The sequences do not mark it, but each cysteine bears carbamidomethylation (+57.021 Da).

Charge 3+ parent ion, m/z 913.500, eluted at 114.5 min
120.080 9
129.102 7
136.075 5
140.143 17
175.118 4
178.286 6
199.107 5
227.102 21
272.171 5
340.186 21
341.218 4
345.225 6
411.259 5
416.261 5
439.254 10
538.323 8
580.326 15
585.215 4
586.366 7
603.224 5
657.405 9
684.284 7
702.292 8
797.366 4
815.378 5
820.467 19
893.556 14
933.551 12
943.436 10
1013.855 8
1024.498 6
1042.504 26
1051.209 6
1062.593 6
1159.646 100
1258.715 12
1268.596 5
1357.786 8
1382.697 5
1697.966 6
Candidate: TADDEAVLQVPELVVPELYAAVAGIR
Chance of being right: 0.90
Mods: none | Share of listed intensity explained: 80% | Backbone bonds with an ion: 17 of 25 | Observed mass: 2737.478 Da | Order not fixed by the main ion series: T1-A6, P11-E12, A21-V22, G24-I25
Identified fragments:
120.080 9 ?
129.102 7 ?
136.075 5 immonium Y
140.143 17 ?
175.118 4 y1+
178.286 6 ?
199.107 5 int PE-CO
227.102 21 int PE
272.171 5 ?
340.186 21 int PEL
341.218 4 int VLQ
345.225 6 y3+
411.259 5 ?
416.261 5 y4+
439.254 10 int VPEL
538.323 8 int PELVV
580.326 15 y11++
585.215 4 b6-H2O+
586.366 7 y6+
603.224 5 b6+
657.405 9 y7+
684.284 7 b7-H2O+
702.292 8 b7+
797.366 4 b8-H2O+
815.378 5 b8+
820.467 19 y8+
893.556 14 ?
933.551 12 y9+
943.436 10 b9+
1013.855 8 ?
1024.498 6 b10-H2O+
1042.504 26 b10+
1051.209 6 ?
1062.593 6 y10+
1159.646 100 y11+
1258.715 12 y12+
1268.596 5 b12+
1357.786 8 y13+
1382.697 5 ?
1697.966 6 ?

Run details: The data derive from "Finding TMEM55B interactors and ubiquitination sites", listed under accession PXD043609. The sample was taken from Homo sapiens. Sample conditions: strain: U2OS; material: cells; genotype: overexpression of TMEM55B-GFP; extract: GFP immunoprecipitation, gel bands. The proteins had been digested by trypsin. Run on Orbitrap Fusion Lumos, fragmented with HCD.